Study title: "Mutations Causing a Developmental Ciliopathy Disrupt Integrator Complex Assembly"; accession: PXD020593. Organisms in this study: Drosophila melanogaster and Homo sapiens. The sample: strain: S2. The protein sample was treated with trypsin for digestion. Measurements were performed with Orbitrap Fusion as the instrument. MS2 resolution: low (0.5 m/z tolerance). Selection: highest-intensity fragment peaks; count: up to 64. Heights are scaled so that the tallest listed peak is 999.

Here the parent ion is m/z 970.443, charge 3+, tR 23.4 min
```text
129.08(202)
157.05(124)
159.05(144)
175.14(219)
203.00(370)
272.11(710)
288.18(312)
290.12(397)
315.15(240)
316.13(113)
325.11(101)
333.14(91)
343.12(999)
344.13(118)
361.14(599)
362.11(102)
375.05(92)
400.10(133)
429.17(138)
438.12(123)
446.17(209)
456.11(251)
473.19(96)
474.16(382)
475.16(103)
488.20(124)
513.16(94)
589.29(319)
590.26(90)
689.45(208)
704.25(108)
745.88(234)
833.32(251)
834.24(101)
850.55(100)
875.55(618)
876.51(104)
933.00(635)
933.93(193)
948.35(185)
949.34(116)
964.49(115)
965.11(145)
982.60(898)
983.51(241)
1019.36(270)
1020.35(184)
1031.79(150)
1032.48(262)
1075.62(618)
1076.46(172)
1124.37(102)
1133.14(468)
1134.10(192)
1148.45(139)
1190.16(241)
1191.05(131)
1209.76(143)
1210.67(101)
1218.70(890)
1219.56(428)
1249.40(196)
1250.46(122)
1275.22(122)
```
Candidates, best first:
  SDSALGNDSVVDGSDIKTEADEDTAELR [almost certain, 99%]
Elemental formula: C116H189N33O54 | Bond coverage: 23 of 27 | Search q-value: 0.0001 | Protein match: Paired amphipathic helix protein Sin3a (Sin3A, A0A0B4K765) | Position in protein: 1725-1752 | Neutral mass: 2908.307 Da | Stretches of unproven order: S1-D2, G13-D15, A25-E26
Labelled peaks: 343.12 -> b4-H2O, 982.60 -> y18++, 1218.70 -> y23++, 272.11 -> b3-H2O, 933.00 -> y17++, 875.55 -> y16++, 1075.62 -> y20++, 361.14 -> b4, 1133.14 -> y21++, 290.12 -> b3, 474.16 -> b5, 203.00 -> b2, 589.29 -> y5, 288.18 -> y2, 1019.36 -> y9, 1032.48 -> y19++, 456.11 -> b5-H2O, 833.32 -> y7, 1190.16 -> y22++, 745.88 -> y13++, 175.14 -> y1, 446.17 -> a5, 689.45 -> y12++, 1249.40 -> y11, 948.35 -> y8, 1020.35 -> y9 iso1, 1148.45 -> y10, 488.20 -> y4, 157.05 -> y1-H2O, 1250.46 -> y11 iso1, 1275.22 -> y24++, 949.34 -> y8 iso1, 964.49 -> parent-H2O+++, 704.25 -> y6, 475.16 -> b5 iso1, 362.11 -> b4 iso1, 834.24 -> y7 iso1, 850.55 -> y24+++, 513.16 -> b6-H2O, 333.14 -> a4, 590.26 -> y5 iso1